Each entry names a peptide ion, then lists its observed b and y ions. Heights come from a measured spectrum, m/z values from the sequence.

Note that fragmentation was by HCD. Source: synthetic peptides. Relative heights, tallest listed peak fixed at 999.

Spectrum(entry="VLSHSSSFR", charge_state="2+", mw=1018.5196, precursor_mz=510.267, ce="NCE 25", mz=np.array([175.119, 213.160, 300.192, 360.675, 404.191, 409.219, 437.251, 460.733, 496.251, 524.283, 583.283, 720.342, 807.374, 920.458]), intensity=np.array([30, 180, 50, 300, 999, 20, 60, 370, 100, 40, 290, 130, 559, 30]), ion=["y1", "b2", "b3", "y6++", "y7++", "y3", "b4", "y8++", "y4", "b5", "y5", "y6", "y7", "y8"])

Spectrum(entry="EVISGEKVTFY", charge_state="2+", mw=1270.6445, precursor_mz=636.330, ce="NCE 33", mz=np.array([182.081, 229.118, 329.150, 342.202, 430.197, 657.361, 743.393, 842.462, 843.425, 930.457, 943.509, 1043.541, 1090.578]), intensity=np.array([669, 999, 280, 90, 40, 110, 40, 120, 260, 579, 160, 230, 40]), ion=["y1", "b2", "y2", "b3", "y3", "y5", "b7", "b8", "y7", "y8", "b9", "y9", "b10"])

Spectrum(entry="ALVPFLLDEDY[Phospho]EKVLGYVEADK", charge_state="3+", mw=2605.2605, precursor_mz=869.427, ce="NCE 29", mz=np.array([147.113, 185.128, 262.140, 284.197, 333.177, 462.219, 561.288, 724.351, 747.350, 781.373, 804.863, 894.457, 926.898, 983.440, 993.525, 1039.982, 1113.516, 1121.620, 1162.043, 1211.577]), intensity=np.array([70, 999, 110, 220, 160, 160, 130, 90, 50, 380, 60, 340, 350, 440, 170, 470, 270, 70, 949, 50]), ion=["y1", "b2", "y2", "b3", "y3", "y4", "y5", "y6", "y12++", "y7", "y13++", "y8", "y15++", "y16++", "y9", "y17++", "y18++", "y10", "y19++", "y20++"])

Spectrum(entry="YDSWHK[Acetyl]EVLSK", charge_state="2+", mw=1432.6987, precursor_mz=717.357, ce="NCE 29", mz=np.array([147.113, 234.145, 279.098, 347.229, 366.130, 441.756, 446.297, 494.712, 534.795, 544.246, 552.209, 575.340, 578.311, 600.788, 635.825, 644.304, 689.268, 745.445, 859.373, 882.504, 988.416, 1068.584, 1087.484, 1155.616, 1200.568, 1270.643, 1287.600]), intensity=np.array([340, 979, 270, 370, 210, 350, 190, 120, 220, 90, 10, 200, 999, 10, 450, 40, 230, 500, 260, 659, 420, 120, 609, 170, 370, 50, 80]), ion=["y1", "y2", "b2", "y3", "b3", "y7++", "y4", "b7++", "y8++", "b8++", "b4", "y5", "y9++", "b9++", "y10++", "b10++", "b5", "y6", "b6", "y7", "b7", "y8", "b8", "y9", "b9", "y10", "b10"])

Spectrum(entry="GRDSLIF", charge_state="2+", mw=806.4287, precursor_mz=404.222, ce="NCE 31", mz=np.array([166.086, 214.130, 279.170, 329.157, 416.189, 529.273, 642.357]), intensity=np.array([609, 30, 40, 30, 210, 999, 320]), ion=["y1", "b2", "y2", "b3", "b4", "b5", "b6"])

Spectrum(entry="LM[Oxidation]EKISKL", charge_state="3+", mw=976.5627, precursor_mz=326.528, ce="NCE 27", mz=np.array([132.102, 230.660, 260.197, 261.127, 294.708, 347.229, 359.229, 390.169, 423.741, 432.747, 460.313, 518.264, 588.408, 717.451]), intensity=np.array([470, 70, 290, 220, 70, 869, 120, 140, 100, 999, 500, 320, 320, 100]), ion=["y1", "y4++", "y2", "b2", "y5++", "y3", "y6++", "b3", "b7++", "y7++", "y4", "b4", "y5", "y6"])

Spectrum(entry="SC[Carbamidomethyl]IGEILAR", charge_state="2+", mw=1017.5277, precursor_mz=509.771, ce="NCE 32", mz=np.array([175.119, 246.156, 248.070, 359.240, 361.154, 466.255, 472.324, 601.367, 658.388, 771.472]), intensity=np.array([70, 50, 629, 70, 30, 20, 140, 90, 999, 709]), ion=["y1", "y2", "b2", "y3", "b3", "y8++", "y4", "y5", "y6", "y7"])